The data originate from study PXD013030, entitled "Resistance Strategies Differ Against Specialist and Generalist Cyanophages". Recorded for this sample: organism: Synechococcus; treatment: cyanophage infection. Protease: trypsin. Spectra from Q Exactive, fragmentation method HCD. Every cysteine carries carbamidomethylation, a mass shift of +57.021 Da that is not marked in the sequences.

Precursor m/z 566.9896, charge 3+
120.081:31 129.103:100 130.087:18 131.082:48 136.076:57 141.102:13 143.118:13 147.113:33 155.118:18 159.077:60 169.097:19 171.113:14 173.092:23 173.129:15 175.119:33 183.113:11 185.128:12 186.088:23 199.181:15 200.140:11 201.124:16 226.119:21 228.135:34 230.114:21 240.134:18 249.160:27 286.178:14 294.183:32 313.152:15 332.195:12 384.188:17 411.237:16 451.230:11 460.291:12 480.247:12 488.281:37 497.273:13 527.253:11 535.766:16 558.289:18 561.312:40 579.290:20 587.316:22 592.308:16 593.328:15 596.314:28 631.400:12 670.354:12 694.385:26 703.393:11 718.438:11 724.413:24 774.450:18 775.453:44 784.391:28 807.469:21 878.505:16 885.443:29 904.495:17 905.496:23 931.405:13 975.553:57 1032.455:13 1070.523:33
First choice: (+26.02)-KGQAGQKPALTIGEFK
Confidence: leaning, 80%
Observed mass: 1697.947 Da
Peak assignments: y1-H2O = 129.103, y9 = 975.553, prec-NH3^3 = 561.312, y9^2 = 488.281, y1 = 147.113, y2 = 294.183, Imm-F = 120.081, b6 = 596.314, y6 = 694.385, b7 = 724.413, y7 = 807.469, b5-NH3^2 = 226.119, b6-NH3 = 579.290, y1-NH3 = 130.087, b1 = 155.118, b4 = 411.237, y8 = 878.505, y5 = 593.328, internal-ALT = 286.178, y4 = 480.247, b5-NH3 = 451.230, b14^2 = 703.393